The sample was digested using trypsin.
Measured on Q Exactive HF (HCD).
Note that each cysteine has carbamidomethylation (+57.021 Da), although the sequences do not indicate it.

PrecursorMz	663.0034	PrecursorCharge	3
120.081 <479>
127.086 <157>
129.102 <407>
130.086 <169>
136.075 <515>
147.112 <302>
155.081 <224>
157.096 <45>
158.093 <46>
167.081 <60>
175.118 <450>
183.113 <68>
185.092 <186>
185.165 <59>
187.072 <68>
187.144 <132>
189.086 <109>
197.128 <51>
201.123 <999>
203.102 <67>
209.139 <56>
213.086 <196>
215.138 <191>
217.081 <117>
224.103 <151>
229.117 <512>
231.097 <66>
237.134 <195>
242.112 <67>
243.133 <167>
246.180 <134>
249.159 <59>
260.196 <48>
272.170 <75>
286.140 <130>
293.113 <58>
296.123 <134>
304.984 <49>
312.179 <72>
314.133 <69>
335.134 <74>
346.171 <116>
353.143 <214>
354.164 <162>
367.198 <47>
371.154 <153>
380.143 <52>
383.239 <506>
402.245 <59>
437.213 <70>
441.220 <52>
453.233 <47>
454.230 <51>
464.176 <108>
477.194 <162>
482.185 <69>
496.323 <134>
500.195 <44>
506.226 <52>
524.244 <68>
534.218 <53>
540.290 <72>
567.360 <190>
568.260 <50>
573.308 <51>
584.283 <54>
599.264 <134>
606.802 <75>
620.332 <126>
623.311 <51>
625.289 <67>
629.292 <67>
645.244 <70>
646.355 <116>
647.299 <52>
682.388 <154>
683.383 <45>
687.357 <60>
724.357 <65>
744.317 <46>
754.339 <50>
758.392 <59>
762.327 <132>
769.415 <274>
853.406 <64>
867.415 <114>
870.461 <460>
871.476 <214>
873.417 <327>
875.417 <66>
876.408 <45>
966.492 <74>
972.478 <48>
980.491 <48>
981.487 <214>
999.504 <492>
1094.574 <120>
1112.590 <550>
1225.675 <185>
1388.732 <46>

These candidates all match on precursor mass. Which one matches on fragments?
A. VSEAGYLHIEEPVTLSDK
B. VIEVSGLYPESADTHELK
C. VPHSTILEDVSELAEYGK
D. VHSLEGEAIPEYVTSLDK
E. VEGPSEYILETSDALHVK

Option E: VEGPSEYILETSDALHVK.

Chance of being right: 99%
Peak assignments:
m/z 127.086: GP-CO internal
m/z 129.102: y1-H2O
m/z 130.086: y1-NH3
m/z 136.075: immonium Y
m/z 147.112: y1
m/z 155.081: GP internal
m/z 157.096: PS-CO internal
m/z 167.081: PS-H2O internal
m/z 185.092: PS internal
m/z 187.072: EG internal
m/z 189.086: TS internal
m/z 201.123: a2
m/z 203.102: ET-CO internal
m/z 209.139: HV-CO internal
m/z 213.086: ET-H2O internal
m/z 215.138: LE-CO internal
m/z 217.081: SE internal
m/z 224.103: GPS-H2O internal
m/z 229.117: b2
m/z 231.097: ET internal
m/z 237.134: HV internal
m/z 242.112: GPS internal
m/z 243.133: LE internal
m/z 246.180: y2
m/z 286.140: b3
m/z 293.113: EY internal
m/z 296.123: PSE-H2O internal
m/z 314.133: PSE internal
m/z 371.154: EGPS internal
m/z 380.143: SEY internal
m/z 383.239: y3
m/z 437.213: DALH internal
m/z 477.194: PSEY internal
m/z 496.323: y4
m/z 567.360: y5
m/z 599.264: b6
m/z 682.388: y6
m/z 744.317: b7-H2O
m/z 762.327: b7
m/z 769.415: y7
m/z 870.461: y8
m/z 875.417: b8
m/z 981.487: y9-H2O
m/z 999.504: y9
m/z 1094.574: y10-H2O
m/z 1112.590: y10
m/z 1225.675: y11
m/z 1388.732: y12